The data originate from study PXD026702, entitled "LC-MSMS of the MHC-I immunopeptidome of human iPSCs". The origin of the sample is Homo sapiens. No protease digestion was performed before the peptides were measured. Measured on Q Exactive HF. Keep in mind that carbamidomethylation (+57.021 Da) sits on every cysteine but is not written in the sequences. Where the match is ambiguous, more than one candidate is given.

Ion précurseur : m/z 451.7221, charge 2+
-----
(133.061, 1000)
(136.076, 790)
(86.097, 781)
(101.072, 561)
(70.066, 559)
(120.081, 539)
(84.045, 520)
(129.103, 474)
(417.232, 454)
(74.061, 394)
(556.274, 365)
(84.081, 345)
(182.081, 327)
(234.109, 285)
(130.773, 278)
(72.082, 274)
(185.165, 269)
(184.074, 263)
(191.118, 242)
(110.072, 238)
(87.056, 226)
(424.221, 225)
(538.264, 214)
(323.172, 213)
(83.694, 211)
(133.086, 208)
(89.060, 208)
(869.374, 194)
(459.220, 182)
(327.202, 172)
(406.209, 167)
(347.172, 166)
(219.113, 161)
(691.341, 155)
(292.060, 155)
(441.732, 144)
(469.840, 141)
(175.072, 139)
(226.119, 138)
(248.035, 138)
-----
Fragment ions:
* 133.061 = y(1)
* 234.109 = y(2)
* 459.220 = y(5)
* 556.274 = y(6)
* 219.113 = b(2)
* 347.172 = b(3)
* 538.264 = y(6)-H2O
* 191.118 = a(2)
* 226.119 = int(PGA)
* 323.172 = int(QPP)
* 424.221 = int(PPGAT)
* 70.066 = imm(P)
* 74.061 = imm(T)
* 84.045 = imm(Q-NH3)
* 87.056 = imm(N)
* 101.072 = imm(Q)
* 120.081 = imm(F)
Ranking:
* FAQPPGATN | 99%
Mods: none | Precursor error: +0.3 ppm | Backbone bonds with an ion: 5 of 8 | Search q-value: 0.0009 | Measured neutral mass: 901.430 Da